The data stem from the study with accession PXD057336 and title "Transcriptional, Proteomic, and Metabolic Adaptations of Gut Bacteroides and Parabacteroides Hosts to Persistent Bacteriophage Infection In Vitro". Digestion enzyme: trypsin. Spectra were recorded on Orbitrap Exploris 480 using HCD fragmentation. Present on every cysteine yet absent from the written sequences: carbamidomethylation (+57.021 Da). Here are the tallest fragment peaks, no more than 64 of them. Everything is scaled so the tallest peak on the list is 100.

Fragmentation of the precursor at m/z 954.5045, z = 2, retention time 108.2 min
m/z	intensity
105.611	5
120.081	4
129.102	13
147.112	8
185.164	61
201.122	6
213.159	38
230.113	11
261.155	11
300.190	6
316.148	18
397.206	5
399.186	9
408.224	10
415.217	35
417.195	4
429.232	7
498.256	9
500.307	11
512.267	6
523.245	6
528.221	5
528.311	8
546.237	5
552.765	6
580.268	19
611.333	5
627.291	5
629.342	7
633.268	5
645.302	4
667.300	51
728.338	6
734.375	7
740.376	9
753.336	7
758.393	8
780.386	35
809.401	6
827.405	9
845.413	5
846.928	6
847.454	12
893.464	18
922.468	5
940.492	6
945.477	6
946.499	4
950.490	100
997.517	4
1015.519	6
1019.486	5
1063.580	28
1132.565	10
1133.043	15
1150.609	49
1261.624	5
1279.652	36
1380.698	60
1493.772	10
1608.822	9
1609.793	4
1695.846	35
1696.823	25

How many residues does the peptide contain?
Its length is 18 residues.

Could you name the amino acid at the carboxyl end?
Residue: lysine (K).

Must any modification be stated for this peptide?
Modifications to report: none.

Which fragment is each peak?
y1 +K 147.112 | y2 +N 261.155 | y3 +F 408.224 | y4 +D 523.245 | y5 +G 580.268 | y6 +S 667.300 | y7 +L 780.386 | y8 +L 893.464 | y9 +G 950.490 | y10 +I 1063.580 | y11 +S 1150.609 | y12 +E 1279.652 | y13 +T 1380.698 | y14 +L 1493.772 | y15 +D 1608.822 | y16 +S 1695.846 | b2 +VI 213.159 | b3 +S 300.190 | b4 +D 415.217 | b5 +L 528.311 | b6 +T 629.342 | b7 +E 758.393 | b8 +S 845.413 | b10 +IG 1015.519 | y1-H2O 129.102 | y12-H2O 1261.624 | b4-H2O 397.206 | b6-H2O 611.333 | b7-H2O 740.376 | b8-H2O 827.405 | b9-H2O 940.492 | b10-H2O 997.517 | a2 185.164 | a5 500.307 | internal IS 201.122 | internal ISD 316.148 | internal SDLT 417.195 | internal ISDL 429.232 | imm F 120.081

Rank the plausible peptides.
VISDLTESIGLLSGDFNK
Chance of being right: 0.99
Other contenders: -

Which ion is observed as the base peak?
What appears at m/z 950.490 is y9, namely the last 9 residues (GLLSGDFNK), charge 1+.

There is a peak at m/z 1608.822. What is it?
For m/z 1608.822, the assignment is y15: the last 15 residues (DLTESIGLLSGDFNK), charge 1+.